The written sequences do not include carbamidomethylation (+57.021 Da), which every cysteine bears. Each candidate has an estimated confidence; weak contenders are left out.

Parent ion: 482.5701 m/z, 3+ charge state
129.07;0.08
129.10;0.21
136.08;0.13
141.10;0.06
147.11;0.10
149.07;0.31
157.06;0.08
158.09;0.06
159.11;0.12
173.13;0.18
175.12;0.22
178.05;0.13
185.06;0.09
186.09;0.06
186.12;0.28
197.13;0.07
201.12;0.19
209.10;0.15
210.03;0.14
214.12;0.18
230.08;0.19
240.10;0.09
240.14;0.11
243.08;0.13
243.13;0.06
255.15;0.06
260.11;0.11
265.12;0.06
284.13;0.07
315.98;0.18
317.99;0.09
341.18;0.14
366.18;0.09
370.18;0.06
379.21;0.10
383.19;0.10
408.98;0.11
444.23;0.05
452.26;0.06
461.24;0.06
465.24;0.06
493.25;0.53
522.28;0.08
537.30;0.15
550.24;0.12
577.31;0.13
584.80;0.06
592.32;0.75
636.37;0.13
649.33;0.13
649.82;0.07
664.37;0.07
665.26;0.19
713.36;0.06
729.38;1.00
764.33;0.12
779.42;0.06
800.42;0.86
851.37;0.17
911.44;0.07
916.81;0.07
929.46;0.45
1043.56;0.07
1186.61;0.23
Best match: MQGSLEAHVNGFR [0.99]
Modified residues: none | Theoretical neutral mass: 1444.6881 Da | Intensity explained: 55% | Cleavages seen: 8 of 12 | Neutral mass: 1444.688 Da
Peak identities: 175.12 [y1], 379.21 [y3], 493.25 [y4], 592.32 [y5], 729.38 [y6], 800.42 [y7], 929.46 [y8], 465.24 [y8 2+], 1186.61 [y11], 260.11 [b2], 158.09 [y1-NH3], 911.44 [y8-H2O], 584.80 [y11-H2O 2+], 243.08 [b2-NH3], 173.13 [internal-SL-CO], 186.09 [internal-QG], 186.12 [internal-VN-CO], 201.12 [internal-SL], 209.10 [internal-AH], 214.12 [internal-VN], 243.13 [internal-LE]

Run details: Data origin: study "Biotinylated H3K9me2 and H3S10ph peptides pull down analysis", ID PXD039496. Origin (species): Mus musculus. The sample: strain: EGFP-SSC cell line; material: spermatogonial stem cell lysate; time: 48 h differentiation co-culture; extract: biotin-streptavidin peptide pull-down, on-bead digest. Proteins were cut into peptides with trypsin. Spectra from Orbitrap Fusion Lumos. Charge deconvolution was applied to those fragments whose charge was readable.